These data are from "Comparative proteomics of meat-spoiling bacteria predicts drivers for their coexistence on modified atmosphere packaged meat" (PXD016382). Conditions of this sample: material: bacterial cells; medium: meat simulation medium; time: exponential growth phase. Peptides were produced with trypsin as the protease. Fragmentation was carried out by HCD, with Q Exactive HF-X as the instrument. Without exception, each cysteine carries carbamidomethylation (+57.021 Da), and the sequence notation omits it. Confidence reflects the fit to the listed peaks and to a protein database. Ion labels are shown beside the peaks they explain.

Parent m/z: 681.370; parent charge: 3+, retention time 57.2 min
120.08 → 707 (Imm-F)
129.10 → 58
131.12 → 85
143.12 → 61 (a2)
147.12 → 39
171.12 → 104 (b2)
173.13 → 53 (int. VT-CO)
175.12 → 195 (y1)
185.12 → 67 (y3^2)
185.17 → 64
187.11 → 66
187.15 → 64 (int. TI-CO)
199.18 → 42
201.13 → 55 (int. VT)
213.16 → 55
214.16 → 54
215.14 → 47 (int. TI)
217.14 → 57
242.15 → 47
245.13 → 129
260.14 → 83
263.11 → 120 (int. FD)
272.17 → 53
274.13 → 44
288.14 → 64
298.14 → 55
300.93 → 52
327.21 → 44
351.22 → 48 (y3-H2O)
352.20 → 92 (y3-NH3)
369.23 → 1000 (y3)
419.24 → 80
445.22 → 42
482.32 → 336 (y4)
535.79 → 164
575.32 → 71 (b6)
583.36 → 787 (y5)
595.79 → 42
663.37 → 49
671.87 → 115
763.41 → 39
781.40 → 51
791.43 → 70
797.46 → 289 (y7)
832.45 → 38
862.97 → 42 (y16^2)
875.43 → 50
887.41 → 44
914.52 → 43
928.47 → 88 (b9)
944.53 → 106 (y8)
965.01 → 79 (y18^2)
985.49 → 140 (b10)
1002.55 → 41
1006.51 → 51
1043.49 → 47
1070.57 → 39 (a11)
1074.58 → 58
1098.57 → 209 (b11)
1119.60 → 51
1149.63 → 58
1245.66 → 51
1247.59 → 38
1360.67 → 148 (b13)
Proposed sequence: LGFGVTHSEGLFDVTIPPR
ID confidence: 99%
Modified residues: none; Calculated mass: 2041.0633 Da; Intensity explained: 68%; Bond coverage: 13 of 18; From protein: Phenylalanine--tRNA ligase beta subunit (pheT, A0AAW8RFV6); Location: 445-463; Protein's organism: Carnobacterium divergens